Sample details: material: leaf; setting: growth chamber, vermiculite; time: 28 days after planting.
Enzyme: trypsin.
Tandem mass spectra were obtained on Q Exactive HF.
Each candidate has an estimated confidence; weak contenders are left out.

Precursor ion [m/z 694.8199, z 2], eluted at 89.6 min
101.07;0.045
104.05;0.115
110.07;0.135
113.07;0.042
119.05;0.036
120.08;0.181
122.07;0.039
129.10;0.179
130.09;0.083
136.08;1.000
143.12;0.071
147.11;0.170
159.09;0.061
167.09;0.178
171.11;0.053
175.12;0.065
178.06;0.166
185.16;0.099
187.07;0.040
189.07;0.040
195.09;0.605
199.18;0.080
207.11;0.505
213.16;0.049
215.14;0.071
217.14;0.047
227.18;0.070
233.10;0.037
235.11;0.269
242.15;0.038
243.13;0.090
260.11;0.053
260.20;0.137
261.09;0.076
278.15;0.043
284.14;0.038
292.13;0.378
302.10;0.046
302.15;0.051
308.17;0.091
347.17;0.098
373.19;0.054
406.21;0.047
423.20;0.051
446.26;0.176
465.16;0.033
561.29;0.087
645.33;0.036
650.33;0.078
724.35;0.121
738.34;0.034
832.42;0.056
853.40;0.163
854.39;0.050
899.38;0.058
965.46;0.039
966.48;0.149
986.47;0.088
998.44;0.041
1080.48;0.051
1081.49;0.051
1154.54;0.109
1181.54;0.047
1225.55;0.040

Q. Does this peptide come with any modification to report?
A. None.

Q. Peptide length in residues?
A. Its length is 12 residues.

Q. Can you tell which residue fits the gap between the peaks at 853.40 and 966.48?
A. The interval measures 113.08 and matches leucine or isoleucine (L/I), residue mass 113.08.

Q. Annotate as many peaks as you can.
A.
imm M	104.05
y1-H2O	129.10
y1-NH3	130.09
imm Y	136.08
y1	147.11
int(GE)	187.07
int(GM)	189.07
a2	207.11
int(LE-CO)	215.14
b2	235.11
int(LE)	243.13
int(AGM)	260.11
y2	260.20
b3	292.13
int(DGE)	302.10
int(GML)	302.15
int(AGML)	373.19
y4	446.26
int(EYDG)	465.16
y5	561.29
y6	724.35
y7	853.40
y8	966.48
y9-NH3	1080.48
y9-NH3 iso1	1081.49
y10	1154.54

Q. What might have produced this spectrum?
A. YAGMLEYDGELK
Estimated probability: 90%
Other contenders: none